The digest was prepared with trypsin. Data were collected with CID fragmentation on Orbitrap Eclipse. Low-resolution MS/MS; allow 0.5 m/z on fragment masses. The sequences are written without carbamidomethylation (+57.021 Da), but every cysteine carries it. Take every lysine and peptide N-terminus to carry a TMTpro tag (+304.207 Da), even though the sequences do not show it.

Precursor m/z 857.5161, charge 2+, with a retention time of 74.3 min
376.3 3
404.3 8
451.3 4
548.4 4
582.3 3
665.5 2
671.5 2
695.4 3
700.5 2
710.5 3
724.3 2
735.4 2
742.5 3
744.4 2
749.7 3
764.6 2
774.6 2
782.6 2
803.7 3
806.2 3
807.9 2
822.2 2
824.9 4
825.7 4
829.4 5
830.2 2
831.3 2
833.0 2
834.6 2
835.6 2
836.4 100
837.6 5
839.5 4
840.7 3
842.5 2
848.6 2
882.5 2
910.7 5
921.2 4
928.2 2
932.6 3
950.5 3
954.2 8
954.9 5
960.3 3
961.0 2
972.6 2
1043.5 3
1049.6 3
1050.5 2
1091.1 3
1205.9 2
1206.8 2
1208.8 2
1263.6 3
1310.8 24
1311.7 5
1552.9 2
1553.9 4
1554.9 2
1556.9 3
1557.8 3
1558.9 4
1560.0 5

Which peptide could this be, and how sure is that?
VPAVANYIMK
Confidence in the match: 99%
Competing matches: none found

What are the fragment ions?
376.3 -> a1+; 404.3 -> b1+; 451.3 -> y1+; 582.3 -> y2+; 671.5 -> b4+; 695.4 -> y3+; 742.5 -> b5+; 839.5 -> b6-NH3+; 972.6 -> y5+; 1043.5 -> y6+; 1263.6 -> b9+; 1310.8 -> y9+; 1311.7 -> y9+ iso1

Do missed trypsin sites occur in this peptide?
Missed cleavages: none.